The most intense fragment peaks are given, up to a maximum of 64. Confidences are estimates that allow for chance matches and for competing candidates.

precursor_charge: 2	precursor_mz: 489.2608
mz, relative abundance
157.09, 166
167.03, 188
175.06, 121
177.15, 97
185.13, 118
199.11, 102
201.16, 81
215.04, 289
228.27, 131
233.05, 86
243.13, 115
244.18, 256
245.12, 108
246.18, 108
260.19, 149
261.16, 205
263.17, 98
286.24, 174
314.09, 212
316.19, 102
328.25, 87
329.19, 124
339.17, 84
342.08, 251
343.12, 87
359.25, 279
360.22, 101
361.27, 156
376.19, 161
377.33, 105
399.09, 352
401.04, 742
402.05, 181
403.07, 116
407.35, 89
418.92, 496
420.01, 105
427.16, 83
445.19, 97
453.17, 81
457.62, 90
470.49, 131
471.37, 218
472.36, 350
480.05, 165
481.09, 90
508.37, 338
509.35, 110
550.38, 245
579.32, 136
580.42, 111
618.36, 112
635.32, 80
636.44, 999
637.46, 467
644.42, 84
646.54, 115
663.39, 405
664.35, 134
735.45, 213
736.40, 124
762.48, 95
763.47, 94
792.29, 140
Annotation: 260.19 y2 +IK, 361.27 y3 +T, 508.37 y4 +F, 579.32 y5 +A, 636.44 y6 +G, 735.45 y7 +V, 243.13 b2 +[Gln->pyro-Glu]-QM, 342.08 b3 +V, 399.09 b4 +G, 618.36 y6-H2O, 453.17 b5-NH3, 215.04 a2, 314.09 a3, 509.35 y4 isotope, 637.46 y6 isotope, 736.40 y7 isotope
Rank 1: [Gln->pyro-Glu]-QMVGAFTIK 99%
Theoretical neutral mass: 976.5052 Da; Precursor mass error: +1.9 ppm; Share of listed intensity explained: 35%; Bonds covered: 6 of 8; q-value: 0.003; Neutral mass: 976.507 Da

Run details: Experimental condition: organism: enrichment culture (Acetobacterium wieringae and Comamonas sp.); material: cells; medium: H2/bicarbonate minimal medium; treatment: no isoprene; time: 10 days. Enzymatic digestion was performed using trypsin. Which instrument and fragmentation? Orbitrap Fusion Lumos and HCD. Expect fragment mass errors of up to 0.5 m/z.